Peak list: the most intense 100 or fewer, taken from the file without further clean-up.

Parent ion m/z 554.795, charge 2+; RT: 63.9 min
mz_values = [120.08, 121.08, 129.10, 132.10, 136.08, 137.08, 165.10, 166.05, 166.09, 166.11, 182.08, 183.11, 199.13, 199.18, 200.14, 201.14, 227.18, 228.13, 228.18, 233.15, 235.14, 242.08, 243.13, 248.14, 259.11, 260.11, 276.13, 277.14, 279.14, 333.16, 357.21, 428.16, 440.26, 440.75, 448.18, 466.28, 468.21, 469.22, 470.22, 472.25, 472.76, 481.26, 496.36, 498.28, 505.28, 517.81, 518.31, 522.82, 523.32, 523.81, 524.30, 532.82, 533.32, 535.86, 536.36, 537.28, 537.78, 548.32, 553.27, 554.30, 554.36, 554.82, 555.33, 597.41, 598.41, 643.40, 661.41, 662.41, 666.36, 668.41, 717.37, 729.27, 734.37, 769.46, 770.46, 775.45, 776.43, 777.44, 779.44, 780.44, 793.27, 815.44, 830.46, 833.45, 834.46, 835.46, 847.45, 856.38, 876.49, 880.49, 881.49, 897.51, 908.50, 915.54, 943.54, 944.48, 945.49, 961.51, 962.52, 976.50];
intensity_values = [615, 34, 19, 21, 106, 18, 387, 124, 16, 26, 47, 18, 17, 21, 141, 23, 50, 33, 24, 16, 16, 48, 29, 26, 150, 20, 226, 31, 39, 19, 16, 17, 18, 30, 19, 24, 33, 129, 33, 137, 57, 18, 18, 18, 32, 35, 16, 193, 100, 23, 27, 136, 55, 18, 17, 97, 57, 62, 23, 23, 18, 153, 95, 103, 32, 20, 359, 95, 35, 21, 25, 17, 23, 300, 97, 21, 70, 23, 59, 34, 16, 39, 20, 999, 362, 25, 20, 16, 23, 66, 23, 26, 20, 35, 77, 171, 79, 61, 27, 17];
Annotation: [(166.05, "y1"), (279.14, "y2"), (548.32, "y4"), (661.41, "y5"), (776.43, "y6"), (833.45, "y7"), (961.51, "y8"), (481.26, "y8²⁺"), (276.13, "b2"), (333.16, "b3"), (448.18, "b4"), (717.37, "b6"), (830.46, "b7"), (943.54, "b8"), (597.41, "y5-CH4SO"), (769.46, "y7-CH4SO"), (815.44, "y7-H2O"), (897.51, "y8-CH4SO"), (944.48, "y8-NH3"), (472.25, "y8-H2O²⁺"), (259.11, "b2-NH3"), (248.14, "a2"), (915.54, "a8"), (199.18, "internal-LL-CO"), (227.18, "internal-LL"), (496.36, "internal-IRLL"), (120.08, "Imm-F"), (121.08, "Imm-F iso1"), (260.11, "b2-NH3 iso1"), (277.14, "b2 iso1"), (472.76, "y8-H2O²⁺ iso1"), (598.41, "y5-CH4SO iso1"), (662.41, "y5 iso1"), (770.46, "y7-CH4SO iso1"), (777.44, "y6 iso1"), (834.46, "y7 iso1"), (835.46, "y7 iso2"), (945.49, "y8-NH3 iso1"), (962.52, "y8 iso1")]
What it could be:
#1 FQGDIRLLM(ox) [0.99]
Modifications: oxidation on M9 | Calculated mass: 1107.5747 Da | Intensity explained: 62% | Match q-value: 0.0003 | Organism: Homo sapiens | Residues the ladder does not order: none

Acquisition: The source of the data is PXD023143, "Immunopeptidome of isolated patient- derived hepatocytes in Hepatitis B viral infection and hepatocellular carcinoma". The analysed material came from Homo sapiens. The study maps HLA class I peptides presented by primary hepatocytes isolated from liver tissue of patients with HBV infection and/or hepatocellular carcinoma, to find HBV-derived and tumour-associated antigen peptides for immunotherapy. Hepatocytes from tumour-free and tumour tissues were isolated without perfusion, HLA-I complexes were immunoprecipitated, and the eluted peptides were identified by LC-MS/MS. Sample details: extract: HLA-I bound peptides (immunoprecipitation). Which protease was used? None; the peptides were measured undigested. Mass spectrometer: Orbitrap Fusion Lumos. Fragmentation method: HCD.